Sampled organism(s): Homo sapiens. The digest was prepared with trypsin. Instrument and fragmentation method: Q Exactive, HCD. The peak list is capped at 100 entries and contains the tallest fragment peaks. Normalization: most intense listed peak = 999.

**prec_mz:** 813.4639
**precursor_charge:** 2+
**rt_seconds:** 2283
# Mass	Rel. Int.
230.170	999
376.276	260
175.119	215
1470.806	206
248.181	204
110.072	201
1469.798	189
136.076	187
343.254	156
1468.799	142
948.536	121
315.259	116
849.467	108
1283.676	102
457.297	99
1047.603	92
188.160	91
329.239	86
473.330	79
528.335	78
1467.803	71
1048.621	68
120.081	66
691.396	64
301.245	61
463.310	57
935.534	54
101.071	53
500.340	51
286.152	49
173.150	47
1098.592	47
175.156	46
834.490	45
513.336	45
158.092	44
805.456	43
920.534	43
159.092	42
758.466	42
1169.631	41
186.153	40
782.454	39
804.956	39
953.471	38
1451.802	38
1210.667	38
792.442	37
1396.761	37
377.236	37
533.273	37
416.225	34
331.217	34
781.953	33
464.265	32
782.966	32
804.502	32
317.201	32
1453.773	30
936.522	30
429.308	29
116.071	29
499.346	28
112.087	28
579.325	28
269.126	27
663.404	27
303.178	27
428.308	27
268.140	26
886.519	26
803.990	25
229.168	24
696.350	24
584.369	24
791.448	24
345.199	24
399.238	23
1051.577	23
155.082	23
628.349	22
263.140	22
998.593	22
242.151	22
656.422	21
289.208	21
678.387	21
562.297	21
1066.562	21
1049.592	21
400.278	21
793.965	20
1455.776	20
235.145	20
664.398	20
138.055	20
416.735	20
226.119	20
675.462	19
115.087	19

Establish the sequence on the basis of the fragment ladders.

For precursor m/z 813.4639 and charge 2+: neutral mass 1624.913 Da.

Starting from water plus a proton (19.018), the y series reads from the C-terminus:
y1 175.119: +156.101 = R
y2 303.178: +128.059 = Q
y4 579.325: +276.147 = maybe L/I + Y; order not shown
y5 678.387: +99.062 = V
y(n) 834.490: +156.103 = maybe R, or G + V; order not shown
y(n) 935.534: +101.044 = T
y(n) 1098.592: +163.058 = Y
y(n) 1169.631: +71.039 = A
y(n) 1283.676: +114.045 = N
End of the y ladder to MH+: 342.24 = L/I with the terminal +229.16

Here is the b series, read from the N-terminus and starting from a proton (1.007):
b1 343.254: +342.247 = L/I with the terminal +229.16
b2 457.297: +114.043 = N
b3 528.335: +71.038 = A
b4 691.396: +163.061 = Y
b5 792.442: +101.046 = T
b6 849.467: +57.025 = G
b7 948.536: +99.069 = V
b8 1047.603: +99.067 = V
b9 1210.667: +163.064 = Y
b11 1451.802: +241.135 = maybe L/I + Q; order not shown
MH+ less water exceeds the last b ion by 156.11, corresponding to R

Joining the ladders at b 1210.667 and y 303.178: 113.08 = L/I

The matching peptide is (tmt)-LNAYTGVVYLQR; 1624.914 Da is its calculated mass. The masses do not tell L from I, so that choice is not read from the ladders.

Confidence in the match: almost certain, 99%
Matched peaks: 101.071 Q immonium, 112.087 R-17 immonium, 136.076 Y immonium, 158.092 y1-17, 175.119 y1, 230.170 intact tag, 286.152 y2-17, 303.178 y2, 315.259 a1, 343.254 b1, 399.238 y3-17, 457.297 b2, 500.340 a3, 528.335 b3, 562.297 y4-17, 579.325 y4, 663.404 a4, 678.387 y5, 691.396 b4, 792.442 b5, 804.956 parent-17(2+), 805.456 parent-17(2+) 13C, 834.490 y7, 849.467 b6, 935.534 y8, 948.536 b7, 1047.603 b8, 1098.592 y9, 1169.631 y10, 1210.667 b9, 1283.676 y11, 1451.802 b11